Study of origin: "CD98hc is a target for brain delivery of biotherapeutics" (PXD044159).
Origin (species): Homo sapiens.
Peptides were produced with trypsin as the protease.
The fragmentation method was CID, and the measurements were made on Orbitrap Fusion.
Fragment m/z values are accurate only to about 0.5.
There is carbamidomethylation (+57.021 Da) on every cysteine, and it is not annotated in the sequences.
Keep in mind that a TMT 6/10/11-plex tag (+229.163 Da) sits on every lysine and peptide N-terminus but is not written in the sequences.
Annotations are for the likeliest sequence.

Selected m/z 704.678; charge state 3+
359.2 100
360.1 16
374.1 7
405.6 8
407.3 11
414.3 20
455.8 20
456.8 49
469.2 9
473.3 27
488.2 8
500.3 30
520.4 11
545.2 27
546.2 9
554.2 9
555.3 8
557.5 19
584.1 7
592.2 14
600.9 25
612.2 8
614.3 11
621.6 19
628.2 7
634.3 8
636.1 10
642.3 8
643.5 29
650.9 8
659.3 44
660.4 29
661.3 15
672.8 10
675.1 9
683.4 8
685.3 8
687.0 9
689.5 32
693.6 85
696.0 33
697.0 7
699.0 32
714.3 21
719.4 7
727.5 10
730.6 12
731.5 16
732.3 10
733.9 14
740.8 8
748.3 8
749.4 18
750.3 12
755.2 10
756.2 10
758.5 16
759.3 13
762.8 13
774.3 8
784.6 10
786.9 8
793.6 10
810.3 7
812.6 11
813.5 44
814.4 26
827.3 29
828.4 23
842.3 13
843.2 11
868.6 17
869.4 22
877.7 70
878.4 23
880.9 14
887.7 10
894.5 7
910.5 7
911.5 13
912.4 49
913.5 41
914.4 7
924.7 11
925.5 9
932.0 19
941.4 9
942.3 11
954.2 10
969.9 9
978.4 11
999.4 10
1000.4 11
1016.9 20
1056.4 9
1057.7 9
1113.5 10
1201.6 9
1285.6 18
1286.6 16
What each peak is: 359.2 [y3], 877.7 [b15(2+)], 456.8 [b6(2+)], 912.4 [b6], 659.3 [y6], 699.0 [precursor-H2O(3+)], 643.5 [b10(2+)], 827.3 [y8], 545.2 [y5], 600.9 [y12(2+)], 714.3 [b4], 414.3 [y8(2+)], 557.5 [y11(2+)], 1285.6 [b10], 360.1 [y3 13C], 1286.6 [b10 13C], 999.4 [b7], 727.5 [b12(2+)], 1113.5 [y11], 784.6 [b13(2+)], 546.2 [y5 13C], 1056.4 [y10 or b8], 642.3 [y6-NH3], 488.2 [y4], 634.3 [b10-H2O(2+)], 810.3 [y8-NH3], 894.5 [b6-H2O]
Top candidate: ASYYVVSGNDPANGEPSR (confidence 0.99)
Modifications: only the fixed ones
Calculated mass: 2111.0123 Da
Explained intensity: 38%
Backbone bonds with an ion: 8 of 17
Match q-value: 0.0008
Protein: Microtubule-associated protein 1A (MAP1A, P78559)
Protein positions: 2717-2734
Organism: Homo sapiens
Neutral mass: 2111.012 Da